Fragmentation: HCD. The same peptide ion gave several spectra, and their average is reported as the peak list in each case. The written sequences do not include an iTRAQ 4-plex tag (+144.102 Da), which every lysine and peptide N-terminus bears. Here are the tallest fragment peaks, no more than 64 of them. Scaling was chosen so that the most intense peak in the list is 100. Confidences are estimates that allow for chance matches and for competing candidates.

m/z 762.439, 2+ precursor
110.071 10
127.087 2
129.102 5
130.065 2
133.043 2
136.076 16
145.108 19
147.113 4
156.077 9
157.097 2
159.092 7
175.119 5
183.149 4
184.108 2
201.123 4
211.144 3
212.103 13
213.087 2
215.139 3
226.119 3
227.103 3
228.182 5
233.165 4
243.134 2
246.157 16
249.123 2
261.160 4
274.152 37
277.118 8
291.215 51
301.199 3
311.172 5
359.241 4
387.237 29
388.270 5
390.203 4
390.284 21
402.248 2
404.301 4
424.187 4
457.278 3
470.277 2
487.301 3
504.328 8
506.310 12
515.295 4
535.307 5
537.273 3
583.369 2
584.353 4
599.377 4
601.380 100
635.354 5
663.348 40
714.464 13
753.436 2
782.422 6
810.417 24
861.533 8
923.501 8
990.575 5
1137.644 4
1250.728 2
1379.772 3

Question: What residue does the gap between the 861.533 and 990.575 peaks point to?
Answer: That is a gap of 129.042, so it matches glutamate (E) (residue mass 129.043).

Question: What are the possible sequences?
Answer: ELFEFLPNVK
Estimated confidence: very strong
Also possible: n/a

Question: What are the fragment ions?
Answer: 145.11 [tag ion] | 183.15 [internal LP-CO] | 184.11 [internal PN-CO] | 211.14 [internal LP] | 212.10 [internal PN] | 233.17 [internal LF-CO] | 246.16 [a1] | 249.12 [internal FE-CO] | 261.16 [internal LF] | 274.15 [b1] | 277.12 [internal FE] | 291.22 [y1] | 311.17 [internal PNV] | 359.24 [a2] | 387.24 [b2] | 390.20 [internal LFE] | 390.28 [y2] | 424.19 [internal FEF] | 487.30 [y3-NH3] | 504.33 [y3] | 506.31 [a3] | 537.27 [internal LFEF] | 583.37 [y4-H2O] | 584.35 [y4-NH3] | 601.38 [y4] | 635.35 [a4] | 663.35 [b4] | 714.46 [y5] | 753.44 [precursor-H2O(2+)] | 782.42 [a5] | 810.42 [b5] | 861.53 [y6] | 923.50 [b6] | 990.58 [y7] | 1137.64 [y8] | 1250.73 [y9]

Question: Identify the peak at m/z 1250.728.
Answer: m/z 1250.728 is due to y9, that is, the last 9 residues (LFEFLPNVK), charge 1+.

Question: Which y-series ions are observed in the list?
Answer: y1, y2, y3, y4, y5, y6, y7, y8 and y9.

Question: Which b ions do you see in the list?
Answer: b1, b2, b4, b5 and b6.